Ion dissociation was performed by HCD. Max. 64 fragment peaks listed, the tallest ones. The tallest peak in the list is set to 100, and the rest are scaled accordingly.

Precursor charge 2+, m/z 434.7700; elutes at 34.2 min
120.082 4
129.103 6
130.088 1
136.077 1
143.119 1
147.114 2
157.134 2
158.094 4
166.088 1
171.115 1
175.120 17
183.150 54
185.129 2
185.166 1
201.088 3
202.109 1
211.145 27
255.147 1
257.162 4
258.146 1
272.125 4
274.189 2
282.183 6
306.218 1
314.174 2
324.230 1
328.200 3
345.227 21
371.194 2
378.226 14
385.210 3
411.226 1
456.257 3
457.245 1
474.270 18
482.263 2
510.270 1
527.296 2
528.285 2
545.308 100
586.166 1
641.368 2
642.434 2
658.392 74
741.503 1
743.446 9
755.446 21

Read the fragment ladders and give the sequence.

The precursor sits at m/z 434.7700 with charge 2+, so the neutral mass is 867.525 Da.

y ions: C-terminus first, starting mass water plus a proton (19.018):
y1 175.120: +156.102 = R
y2 274.189: +99.069 = V
y3 345.227: +71.038 = A
y4 474.270: +129.043 = E
y5 545.308: +71.038 = A
y6 658.392: +113.084 = L/I
y7 755.446: +97.054 = P
Subtract the last y ion from the whole peptide (MH+): 113.09 = L/I

b series, N-terminal residue first, counted from a proton (1.007):
b2 211.145: +210.138 = a gap that fits L/I + P (order open)
b3 324.230: +113.085 = L/I

The sequence assigned to this spectrum is LPLAEAVR, and its computed mass is 867.518 Da. The masses do not tell L from I, so that choice is not read from the ladders.

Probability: 0.99
Peak annotations: int. AV-CO at 143.119, int. LA-CO at 157.134, y1-NH3 at 158.094, int. AV at 171.115, y1 at 175.120, a2 at 183.150, int. LA at 185.129, int. AE at 201.088, b2 at 211.145, y2-NH3 at 257.162, int. AEA at 272.125, y2 at 274.189, int. PLA at 282.183, b3-H2O at 306.218, int. LAE at 314.174, b3 at 324.230, y3-NH3 at 328.200, y3 at 345.227, int. AEAV at 371.194, y7++ at 378.226, int. LAEA at 385.210, int. PLAE at 411.226, y4-H2O at 456.257, y4-NH3 at 457.245, y4 at 474.270, int. PLAEA at 482.263, y5-H2O at 527.296, y5-NH3 at 528.285, y5 at 545.308, y6-NH3 at 641.368, y6 at 658.392, y7 at 755.446